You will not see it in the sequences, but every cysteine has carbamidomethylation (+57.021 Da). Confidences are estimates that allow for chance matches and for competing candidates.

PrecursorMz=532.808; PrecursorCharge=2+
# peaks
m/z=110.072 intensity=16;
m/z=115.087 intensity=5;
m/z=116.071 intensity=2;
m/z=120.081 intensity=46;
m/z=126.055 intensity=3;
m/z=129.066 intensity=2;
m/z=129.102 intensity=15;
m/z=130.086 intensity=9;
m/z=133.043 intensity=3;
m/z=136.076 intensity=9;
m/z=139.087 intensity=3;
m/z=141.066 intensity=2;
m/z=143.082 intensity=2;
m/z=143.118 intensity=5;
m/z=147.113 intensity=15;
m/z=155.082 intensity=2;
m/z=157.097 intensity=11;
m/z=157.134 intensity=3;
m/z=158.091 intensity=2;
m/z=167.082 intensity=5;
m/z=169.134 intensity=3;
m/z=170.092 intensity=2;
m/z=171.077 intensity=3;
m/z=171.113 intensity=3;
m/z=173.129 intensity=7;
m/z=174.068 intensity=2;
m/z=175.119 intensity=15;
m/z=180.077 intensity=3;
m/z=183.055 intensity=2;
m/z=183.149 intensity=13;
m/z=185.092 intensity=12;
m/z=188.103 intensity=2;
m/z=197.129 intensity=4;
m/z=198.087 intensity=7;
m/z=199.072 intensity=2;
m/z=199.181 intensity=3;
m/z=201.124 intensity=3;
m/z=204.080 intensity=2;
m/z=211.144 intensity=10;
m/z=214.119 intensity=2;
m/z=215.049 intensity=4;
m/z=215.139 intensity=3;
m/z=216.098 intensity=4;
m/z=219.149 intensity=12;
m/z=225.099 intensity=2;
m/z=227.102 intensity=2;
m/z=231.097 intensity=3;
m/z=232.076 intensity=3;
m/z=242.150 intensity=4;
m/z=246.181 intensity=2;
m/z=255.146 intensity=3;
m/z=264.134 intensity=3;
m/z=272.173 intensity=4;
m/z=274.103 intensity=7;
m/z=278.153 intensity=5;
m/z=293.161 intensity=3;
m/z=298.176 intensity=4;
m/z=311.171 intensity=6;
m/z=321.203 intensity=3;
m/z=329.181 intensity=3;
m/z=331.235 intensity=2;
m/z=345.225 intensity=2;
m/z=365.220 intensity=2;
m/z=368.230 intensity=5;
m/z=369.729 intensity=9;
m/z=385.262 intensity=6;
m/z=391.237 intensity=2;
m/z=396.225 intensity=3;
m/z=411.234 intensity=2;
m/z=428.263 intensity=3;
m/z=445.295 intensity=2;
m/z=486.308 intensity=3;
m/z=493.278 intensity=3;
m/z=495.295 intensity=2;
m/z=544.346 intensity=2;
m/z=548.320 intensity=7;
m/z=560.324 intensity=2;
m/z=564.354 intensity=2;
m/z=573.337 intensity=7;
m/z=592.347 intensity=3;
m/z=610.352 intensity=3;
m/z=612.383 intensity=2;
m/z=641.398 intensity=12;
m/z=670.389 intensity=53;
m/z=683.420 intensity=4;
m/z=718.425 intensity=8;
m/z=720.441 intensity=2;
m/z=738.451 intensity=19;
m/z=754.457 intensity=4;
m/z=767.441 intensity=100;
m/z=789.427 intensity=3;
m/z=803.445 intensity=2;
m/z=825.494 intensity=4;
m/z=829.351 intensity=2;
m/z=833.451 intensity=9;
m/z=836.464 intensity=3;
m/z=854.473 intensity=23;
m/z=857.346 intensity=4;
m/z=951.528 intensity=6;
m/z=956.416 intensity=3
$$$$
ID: LPSPPSTIPR (0.99)
Modified residues: none
Monoisotopic mass: 1063.6026 Da
Backbone bonds with an ion: 8 of 9
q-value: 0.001
Observed mass: 1063.601 Da
Stretches of unproven order: T7-I8
Ions assigned:
m/z 158.09: y_1-NH3
m/z 175.12: y_1
m/z 183.15: a_2
m/z 211.14: b_2
m/z 255.15: y_2-NH3
m/z 272.17: y_2
m/z 298.18: b_3
m/z 368.23: y_3-NH3
m/z 486.31: y_4
m/z 573.34: y_5
m/z 670.39: y_6
m/z 767.44: y_7
m/z 836.46: y_8-H2O
m/z 854.47: y_8
m/z 951.53: y_9

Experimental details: Species in the dataset: Spodoptera frugiperda and Trichoplusia ni. The sample: strain: Sf21; material: cells; extract: tryptic peptides, high pH reversed-phase prefractionated; method: MaxQuant Andromeda peak list, HCD FTMS. Proteins were proteolysed with trypsin. These are deconvoluted peaks, so an ion of higher charge, the precursor included, can appear at its 1+ m/z.